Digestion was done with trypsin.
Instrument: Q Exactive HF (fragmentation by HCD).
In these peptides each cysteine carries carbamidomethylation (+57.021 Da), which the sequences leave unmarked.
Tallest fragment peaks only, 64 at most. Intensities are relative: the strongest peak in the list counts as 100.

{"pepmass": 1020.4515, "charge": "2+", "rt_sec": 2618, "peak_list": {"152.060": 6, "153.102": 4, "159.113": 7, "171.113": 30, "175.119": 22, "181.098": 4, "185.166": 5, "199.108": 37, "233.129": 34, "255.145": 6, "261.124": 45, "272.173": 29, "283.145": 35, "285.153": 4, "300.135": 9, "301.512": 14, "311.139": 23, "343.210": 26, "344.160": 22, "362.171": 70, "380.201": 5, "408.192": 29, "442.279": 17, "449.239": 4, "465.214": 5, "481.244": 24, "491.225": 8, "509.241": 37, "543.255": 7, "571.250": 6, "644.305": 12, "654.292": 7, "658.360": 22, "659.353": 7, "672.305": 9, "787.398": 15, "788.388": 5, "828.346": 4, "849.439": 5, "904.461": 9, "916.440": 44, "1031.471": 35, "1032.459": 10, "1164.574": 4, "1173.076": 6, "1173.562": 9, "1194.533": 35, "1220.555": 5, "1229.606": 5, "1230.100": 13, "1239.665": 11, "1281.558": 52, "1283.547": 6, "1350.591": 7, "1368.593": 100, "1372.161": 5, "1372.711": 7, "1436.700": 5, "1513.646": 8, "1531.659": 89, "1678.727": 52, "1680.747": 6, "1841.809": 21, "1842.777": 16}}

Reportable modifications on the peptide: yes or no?
No, none to report.

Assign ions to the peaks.
175.119: y1
272.173: y2
343.210: y3
442.279: y4
658.360: y6
787.398: y7
916.440: y8
1031.471: y9
1194.533: y10
1281.558: y11
1368.593: y12
1531.659: y13
1678.727: y14
199.108: b2
362.171: b3
509.241: b4
672.305: b5
255.145: y2-NH3
1350.591: y12-H2O
1513.646: y13-H2O
181.098: b2-H2O
344.160: b3-H2O
654.292: b5-H2O
171.113: a2
481.244: a4
644.305: a5
233.129: internal-PY-CO
261.124: internal-PY
283.145: internal-YF-CO
311.139: internal-YF
408.192: internal-PYF

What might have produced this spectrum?
TPYFYSSYDEESEVAPR
Estimated confidence: firm, 99%

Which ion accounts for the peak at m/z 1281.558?
The annotation at m/z 1281.558 is y11, which stands for the last 11 residues (SYDEESEVAPR), charge 1+.

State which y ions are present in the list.
y1, y2, y3, y4, y6, y7, y8, y9, y10, y11, y12, y13 and y14.

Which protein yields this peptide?
Carbamoyl phosphate synthase large chain (carB, A0ABY6I2E7), residues 540 to 556.

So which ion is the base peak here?
m/z 1368.593 = y12; the last 12 residues (SSYDEESEVAPR), charge 1+.